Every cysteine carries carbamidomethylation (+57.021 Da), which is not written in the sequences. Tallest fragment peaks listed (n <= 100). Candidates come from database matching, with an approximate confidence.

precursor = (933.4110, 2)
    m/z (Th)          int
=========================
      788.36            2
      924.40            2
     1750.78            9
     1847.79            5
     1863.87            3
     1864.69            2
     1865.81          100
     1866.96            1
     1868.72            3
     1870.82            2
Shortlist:
1. DPESDKYVGSPENWDK, probability 0.60
Interpreted peaks: 788.36 = y6, 1750.78 = y15, 924.40 = parent-H2O^2, 1865.81 = parent

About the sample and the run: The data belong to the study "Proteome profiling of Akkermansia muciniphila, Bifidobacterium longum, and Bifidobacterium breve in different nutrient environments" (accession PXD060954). Material from Akkermansia muciniphila ATCC BAA-835 was analysed. Conditions of this sample: strain: ATCC BAA-835; treatment: monoculture; medium: BHI base medium; material: cell pellet; time: 24 h. Cleaved with trypsin. The instrument in this experiment was timsTOF Pro.